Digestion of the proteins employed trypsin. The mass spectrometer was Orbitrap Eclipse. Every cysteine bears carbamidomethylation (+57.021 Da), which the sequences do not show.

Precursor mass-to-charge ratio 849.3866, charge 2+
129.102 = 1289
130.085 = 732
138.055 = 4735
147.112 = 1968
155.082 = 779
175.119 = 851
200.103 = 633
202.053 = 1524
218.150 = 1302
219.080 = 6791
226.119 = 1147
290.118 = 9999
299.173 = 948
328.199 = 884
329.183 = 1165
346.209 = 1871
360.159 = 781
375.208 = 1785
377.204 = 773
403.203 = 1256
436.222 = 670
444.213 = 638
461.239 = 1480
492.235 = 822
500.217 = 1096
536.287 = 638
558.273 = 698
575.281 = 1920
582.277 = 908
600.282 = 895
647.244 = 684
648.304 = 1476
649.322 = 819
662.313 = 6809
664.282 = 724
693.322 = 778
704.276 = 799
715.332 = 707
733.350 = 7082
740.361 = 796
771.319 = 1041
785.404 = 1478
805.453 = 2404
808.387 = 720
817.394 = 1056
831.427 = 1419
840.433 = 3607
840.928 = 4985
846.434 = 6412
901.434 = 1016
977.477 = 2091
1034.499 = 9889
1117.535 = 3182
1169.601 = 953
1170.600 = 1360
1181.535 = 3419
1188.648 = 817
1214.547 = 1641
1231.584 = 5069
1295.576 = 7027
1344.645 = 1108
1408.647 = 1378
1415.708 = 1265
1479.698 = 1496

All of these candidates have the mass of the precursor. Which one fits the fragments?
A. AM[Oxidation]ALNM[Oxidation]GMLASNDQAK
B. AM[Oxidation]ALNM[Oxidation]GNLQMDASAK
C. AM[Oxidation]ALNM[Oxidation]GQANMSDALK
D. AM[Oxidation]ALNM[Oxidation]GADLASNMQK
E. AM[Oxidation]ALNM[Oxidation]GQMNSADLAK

The peptide is AM[Oxidation]ALNM[Oxidation]GMLASNDQAK (A). Tally of matched b and y ions: 19 for A, 13 for B, 12 for C, 12 for D and 13 for E.

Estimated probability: 0.99
Marked peaks: 129.10 = y1-H2O+ | 130.09 = y1-NH3+ | 147.11 = y1+ | 155.08 = b2-CH4SO+ | 200.10 = internal-QA | 218.15 = y2+ | 219.08 = b2+ | 226.12 = b3-CH4SO+ | 290.12 = b3+ | 299.17 = internal-ALN | 328.20 = y3-H2O+ | 329.18 = y3-NH3+ | 346.21 = y3+ | 375.21 = a4+ | 403.20 = b4+ | 444.21 = y4-NH3+ | 461.24 = y4+ | 500.22 = b5-NH3+ | 575.28 = y5+ | 600.28 = b6-CH4SO+ | 662.31 = y6+ | 664.28 = b6+ | 704.28 = b7-NH3+ | 715.33 = y7-H2O+ | 733.35 = y7+ | 740.36 = y14++ | 817.39 = precursor-CH4SO++ | 846.43 = y8+ | 901.43 = b9-CH4SO+ | 977.48 = y9+ | 1034.50 = y10+ | 1117.54 = y11-CH4SO+ | 1181.54 = y11+ | 1231.58 = y12-CH4SO+ | 1295.58 = y12+ | 1408.65 = y13+ | 1415.71 = y14-CH4SO+ | 1479.70 = y14+